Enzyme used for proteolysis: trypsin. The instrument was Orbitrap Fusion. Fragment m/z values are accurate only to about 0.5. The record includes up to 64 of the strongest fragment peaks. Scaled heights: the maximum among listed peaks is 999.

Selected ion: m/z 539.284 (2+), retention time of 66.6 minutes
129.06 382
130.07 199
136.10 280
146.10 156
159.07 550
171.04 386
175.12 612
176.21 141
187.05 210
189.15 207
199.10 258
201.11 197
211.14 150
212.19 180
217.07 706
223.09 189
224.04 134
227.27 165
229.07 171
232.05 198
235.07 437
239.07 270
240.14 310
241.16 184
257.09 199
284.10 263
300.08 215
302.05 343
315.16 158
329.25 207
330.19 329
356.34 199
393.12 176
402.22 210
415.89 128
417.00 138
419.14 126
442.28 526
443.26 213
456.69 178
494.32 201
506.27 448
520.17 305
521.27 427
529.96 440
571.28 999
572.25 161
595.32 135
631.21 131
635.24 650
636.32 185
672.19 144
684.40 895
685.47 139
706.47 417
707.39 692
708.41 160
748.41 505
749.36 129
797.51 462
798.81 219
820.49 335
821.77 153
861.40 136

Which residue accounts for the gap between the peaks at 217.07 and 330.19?
gap=113.12; residue=leucine or isoleucine (L/I); residue mass=113.08

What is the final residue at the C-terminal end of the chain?
The residue is arginine (R).

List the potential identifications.
TDLLELAM[Oxidation]R (confidence 0.99)

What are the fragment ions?
175.12: y1 +R; 393.12: y3 +AM[Oxidation]; 506.27: y4 +L; 635.24: y5 +E; 748.41: y6 +L; 861.40: y7 +L; 217.07: b2 +TD; 330.19: b3 +L; 199.10: b2-H2O; 189.15: a2; 302.05: a3; 529.96: precursor-H2O 2+; 636.32: y5 isotope; 749.36: y6 isotope

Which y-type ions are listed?
y1, y3, y4, y5, y6 and y7.